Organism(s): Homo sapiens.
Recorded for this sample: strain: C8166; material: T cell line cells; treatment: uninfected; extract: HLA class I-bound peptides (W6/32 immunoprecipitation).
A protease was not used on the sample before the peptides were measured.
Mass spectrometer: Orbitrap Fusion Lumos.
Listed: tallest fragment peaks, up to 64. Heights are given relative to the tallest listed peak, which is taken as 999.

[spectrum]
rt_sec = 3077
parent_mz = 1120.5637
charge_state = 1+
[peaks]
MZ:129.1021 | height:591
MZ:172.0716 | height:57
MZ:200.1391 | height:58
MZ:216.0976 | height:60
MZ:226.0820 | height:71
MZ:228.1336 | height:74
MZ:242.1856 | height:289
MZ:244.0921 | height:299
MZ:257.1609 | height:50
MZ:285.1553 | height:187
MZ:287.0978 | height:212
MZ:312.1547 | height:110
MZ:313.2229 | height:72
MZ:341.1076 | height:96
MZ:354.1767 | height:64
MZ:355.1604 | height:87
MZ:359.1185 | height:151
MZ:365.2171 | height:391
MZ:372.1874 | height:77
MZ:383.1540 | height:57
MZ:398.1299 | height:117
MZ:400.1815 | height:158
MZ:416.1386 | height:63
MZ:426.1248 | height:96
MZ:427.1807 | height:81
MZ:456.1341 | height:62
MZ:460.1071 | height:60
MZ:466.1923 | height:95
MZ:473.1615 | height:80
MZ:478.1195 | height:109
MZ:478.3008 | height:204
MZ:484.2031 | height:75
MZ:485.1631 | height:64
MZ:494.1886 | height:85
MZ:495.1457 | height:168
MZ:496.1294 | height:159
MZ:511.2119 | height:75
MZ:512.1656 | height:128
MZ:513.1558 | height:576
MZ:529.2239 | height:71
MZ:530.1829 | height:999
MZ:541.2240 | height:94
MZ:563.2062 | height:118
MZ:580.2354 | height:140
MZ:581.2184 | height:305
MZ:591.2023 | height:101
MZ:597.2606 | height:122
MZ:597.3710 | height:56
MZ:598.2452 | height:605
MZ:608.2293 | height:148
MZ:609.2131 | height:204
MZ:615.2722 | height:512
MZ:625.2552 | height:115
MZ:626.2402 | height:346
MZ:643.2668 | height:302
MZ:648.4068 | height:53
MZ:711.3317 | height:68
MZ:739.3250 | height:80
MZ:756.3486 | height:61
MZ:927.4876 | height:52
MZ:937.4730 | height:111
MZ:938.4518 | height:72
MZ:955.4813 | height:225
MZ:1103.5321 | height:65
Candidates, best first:
- NEDNGIIKAF, very high
Formula: C49H77N13O17
Explained intensity: 56%
Cleavages seen: 7 of 9
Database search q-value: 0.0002
Residues the ladder does not order: N1-E2, K8-A9
Explained peaks: 365.22 y3 | 478.30 y4 | 648.41 y6 | 244.09 b2 | 359.12 b3 | 473.16 b4 | 530.18 b5 | 643.27 b6 | 756.35 b7 | 955.48 b9 | 513.16 b5-NH3 | 625.26 b6-H2O | 626.24 b6-NH3 | 739.33 b7-NH3 | 937.47 b9-H2O | 938.45 b9-NH3 | 216.10 a2 | 615.27 a6 | 927.49 a9 | 1103.53 precursor-NH3 | 172.07 NG internal | 200.14 KA internal | 242.19 IK internal | 285.16 NGI internal | 287.10 DNG internal | 313.22 IKA internal | 400.18 DNGI internal | 416.14 EDNG internal